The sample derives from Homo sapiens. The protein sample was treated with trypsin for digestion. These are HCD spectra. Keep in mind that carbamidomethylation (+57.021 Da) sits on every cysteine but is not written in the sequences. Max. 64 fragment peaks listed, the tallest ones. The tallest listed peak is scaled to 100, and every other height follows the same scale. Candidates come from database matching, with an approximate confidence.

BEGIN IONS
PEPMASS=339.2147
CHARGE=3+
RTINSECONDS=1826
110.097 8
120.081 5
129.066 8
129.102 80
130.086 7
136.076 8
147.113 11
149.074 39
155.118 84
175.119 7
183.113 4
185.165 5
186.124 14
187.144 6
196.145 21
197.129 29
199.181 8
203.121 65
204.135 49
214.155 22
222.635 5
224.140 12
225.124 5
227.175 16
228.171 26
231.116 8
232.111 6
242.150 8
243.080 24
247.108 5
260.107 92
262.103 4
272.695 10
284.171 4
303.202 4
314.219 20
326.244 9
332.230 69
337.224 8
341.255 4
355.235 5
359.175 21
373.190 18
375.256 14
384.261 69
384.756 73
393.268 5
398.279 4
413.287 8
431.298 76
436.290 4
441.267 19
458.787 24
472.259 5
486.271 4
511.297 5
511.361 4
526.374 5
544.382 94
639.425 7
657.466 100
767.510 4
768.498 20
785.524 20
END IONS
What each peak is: 147.113 y1, 204.135 y2, 332.230 y3, 431.298 y4, 544.382 y5, 272.695 y5^2+, 657.466 y6, 785.524 y7, 393.268 y7^2+, 458.787 y8^2+, 231.116 b2, 359.175 b3, 472.259 b4, 129.102 y1-H2O, 130.086 y1-NH3, 186.124 y2-H2O, 314.219 y3-H2O, 413.287 y4-H2O, 768.498 y7-NH3, 384.756 y7-NH3^2+, 203.121 a2, 199.181 internal II-CO, 214.155 internal QI-CO, 227.175 internal II, 228.171 internal VK, 232.111 internal MQ-CO, 242.150 internal QI, 260.107 internal MQ, 326.244 internal IIV, 341.255 internal IVK, 355.235 internal QII, 373.190 internal MQI, 398.279 internal IVKG
Rank 1: VMQIIVKGK
Certainty: 0.99
Modifications: none | Formula: C46H86N12O11S | Theoretical neutral mass: 1014.6260 Da | Intensity explained: 70% | Protein match: Protein kinase C theta type (PRKCQ, Q04759) | Location: 69-77 | Measured neutral mass: 1014.622 Da